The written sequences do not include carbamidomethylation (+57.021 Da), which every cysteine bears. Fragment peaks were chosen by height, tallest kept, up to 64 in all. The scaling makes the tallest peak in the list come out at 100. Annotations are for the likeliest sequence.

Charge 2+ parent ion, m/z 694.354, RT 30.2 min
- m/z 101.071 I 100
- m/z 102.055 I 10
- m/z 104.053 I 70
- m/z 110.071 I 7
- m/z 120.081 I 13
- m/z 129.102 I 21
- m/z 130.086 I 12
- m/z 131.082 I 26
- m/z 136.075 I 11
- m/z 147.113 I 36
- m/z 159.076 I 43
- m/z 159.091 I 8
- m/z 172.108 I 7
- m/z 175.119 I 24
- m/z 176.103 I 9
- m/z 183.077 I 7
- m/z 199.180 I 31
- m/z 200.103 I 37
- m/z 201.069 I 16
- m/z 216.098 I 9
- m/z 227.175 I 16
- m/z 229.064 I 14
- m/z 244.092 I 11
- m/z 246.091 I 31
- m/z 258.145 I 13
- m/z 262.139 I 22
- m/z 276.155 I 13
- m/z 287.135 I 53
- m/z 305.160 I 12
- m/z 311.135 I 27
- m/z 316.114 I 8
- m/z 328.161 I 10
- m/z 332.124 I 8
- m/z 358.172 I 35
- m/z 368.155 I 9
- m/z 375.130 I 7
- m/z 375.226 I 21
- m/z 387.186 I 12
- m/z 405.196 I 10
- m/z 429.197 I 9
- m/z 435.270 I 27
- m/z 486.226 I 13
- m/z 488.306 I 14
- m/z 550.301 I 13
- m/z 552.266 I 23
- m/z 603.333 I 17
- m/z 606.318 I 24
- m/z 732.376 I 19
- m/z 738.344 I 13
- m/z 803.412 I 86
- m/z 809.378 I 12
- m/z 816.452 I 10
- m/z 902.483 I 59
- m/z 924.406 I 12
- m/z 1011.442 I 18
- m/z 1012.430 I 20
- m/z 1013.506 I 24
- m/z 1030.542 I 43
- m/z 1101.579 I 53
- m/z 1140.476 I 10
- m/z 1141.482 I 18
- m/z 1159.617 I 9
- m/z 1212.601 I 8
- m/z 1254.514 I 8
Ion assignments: 101.071 [Imm-Q]; 102.055 [Imm-E]; 129.102 [y1-H2O]; 130.086 [y1-NH3]; 131.082 [a2]; 147.113 [y1]; 159.076 [b2]; 172.108 [int(AQ-CO)]; 199.180 [int(IL-CO)]; 200.103 [int(AQ)]; 227.175 [int(IL)]; 262.139 [y2]; 287.135 [b3]; 316.114 [int(AED)]; 328.161 [int(QAQ)]; 358.172 [b4]; 375.226 [y3]; 429.197 [int(AEDI)]; 486.226 [b5]; 488.306 [y4]; 603.333 [y5]; 606.318 [y11-H2O++]; 732.376 [y6]; 803.412 [y7]; 902.483 [y8]; 1030.542 [y9]; 1101.579 [y10]; 1212.601 [y11-NH3]
Sequence: SAQAQVAEDILDK (near certain, 99%)
Modifications: none
Matched intensity: 60%
Bonds covered: 11 of 12
Precursor neutral mass: 1386.693 Da

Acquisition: Taxonomy: Homo sapiens. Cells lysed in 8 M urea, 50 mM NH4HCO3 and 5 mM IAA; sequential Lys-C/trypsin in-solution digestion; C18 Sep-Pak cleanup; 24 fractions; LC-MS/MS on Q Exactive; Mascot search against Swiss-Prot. Recorded for this sample: run type: fraction series; strain: Hep3B; material: cells; health: hepatocellular carcinoma; method: Q Exactive, data-dependent LC-MS/MS; fraction: fraction 18. Which fragmentation method? HCD.